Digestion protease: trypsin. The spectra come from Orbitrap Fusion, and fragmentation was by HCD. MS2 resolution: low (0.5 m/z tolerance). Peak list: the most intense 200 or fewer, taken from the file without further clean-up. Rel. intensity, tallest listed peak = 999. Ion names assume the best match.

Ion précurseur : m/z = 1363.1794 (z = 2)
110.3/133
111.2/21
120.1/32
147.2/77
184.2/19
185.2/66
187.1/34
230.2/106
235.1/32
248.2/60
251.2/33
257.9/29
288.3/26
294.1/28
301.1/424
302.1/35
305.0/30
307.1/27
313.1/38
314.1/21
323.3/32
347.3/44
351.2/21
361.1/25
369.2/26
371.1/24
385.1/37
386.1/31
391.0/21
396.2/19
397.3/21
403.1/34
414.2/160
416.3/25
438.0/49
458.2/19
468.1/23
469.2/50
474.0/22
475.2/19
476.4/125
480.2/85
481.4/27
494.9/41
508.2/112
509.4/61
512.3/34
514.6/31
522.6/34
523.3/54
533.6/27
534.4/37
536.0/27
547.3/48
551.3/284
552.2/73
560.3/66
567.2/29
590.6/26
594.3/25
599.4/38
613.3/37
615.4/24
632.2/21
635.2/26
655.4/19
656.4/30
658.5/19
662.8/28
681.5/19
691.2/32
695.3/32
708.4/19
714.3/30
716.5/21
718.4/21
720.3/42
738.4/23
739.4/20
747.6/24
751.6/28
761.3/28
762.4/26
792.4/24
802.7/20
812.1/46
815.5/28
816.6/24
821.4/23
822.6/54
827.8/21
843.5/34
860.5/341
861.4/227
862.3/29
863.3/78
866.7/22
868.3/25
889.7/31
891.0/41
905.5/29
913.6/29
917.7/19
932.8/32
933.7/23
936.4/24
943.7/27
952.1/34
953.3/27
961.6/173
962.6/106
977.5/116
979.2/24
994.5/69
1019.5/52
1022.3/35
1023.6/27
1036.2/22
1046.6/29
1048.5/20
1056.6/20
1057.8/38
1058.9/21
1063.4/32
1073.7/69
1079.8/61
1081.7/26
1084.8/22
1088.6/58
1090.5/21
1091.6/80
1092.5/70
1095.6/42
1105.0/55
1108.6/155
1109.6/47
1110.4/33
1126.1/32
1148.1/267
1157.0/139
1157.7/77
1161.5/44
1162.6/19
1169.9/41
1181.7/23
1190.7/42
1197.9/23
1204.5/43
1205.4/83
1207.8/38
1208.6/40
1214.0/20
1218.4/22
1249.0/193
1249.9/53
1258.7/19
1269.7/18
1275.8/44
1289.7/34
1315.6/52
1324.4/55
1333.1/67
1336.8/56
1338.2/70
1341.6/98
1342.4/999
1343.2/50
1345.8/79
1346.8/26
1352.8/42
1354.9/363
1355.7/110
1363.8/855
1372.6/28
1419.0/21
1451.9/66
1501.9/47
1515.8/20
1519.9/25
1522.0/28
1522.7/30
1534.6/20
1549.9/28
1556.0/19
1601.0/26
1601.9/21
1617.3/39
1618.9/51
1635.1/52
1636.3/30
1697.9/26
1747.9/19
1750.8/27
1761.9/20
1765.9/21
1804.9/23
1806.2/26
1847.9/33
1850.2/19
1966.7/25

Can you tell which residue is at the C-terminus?
Lysine [K].

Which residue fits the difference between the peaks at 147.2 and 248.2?
It works out to 101.0, which fits threonine (T) (residue mass 101.0).

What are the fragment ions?
immonium H (110.3), immonium F (120.1), y1 (147.2), b1 or y2-H2O (230.2), y2 (248.2), b2 (301.1), y3 (347.3), b3 (414.2), y4 (476.4), a4 (523.3), y5 (547.3), b4 (551.3), b4 iso1 (552.2), y8-NH3 (843.5), y8 (860.5), y8 iso1 (861.4), y9 (961.6), y9 iso1 (962.6), b9-H2O (1073.7), y10 (1108.6), y10 iso1 (1109.6), y21²⁺ (1157.0), y11-NH3 (1190.7), y23²⁺ (1249.0), b11-NH3 (1258.7), b11 (1275.8), y12 (1336.8), b15-NH3 (1747.9), b16-H2O (1847.9)

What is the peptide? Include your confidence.
(carb)-WAIHPSQIDLANEVFTPSEAEVTK (high, 90%)

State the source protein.
CoA ester lyase (mclA, P71503), residues 254 to 277.

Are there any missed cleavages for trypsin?
No missed cleavages.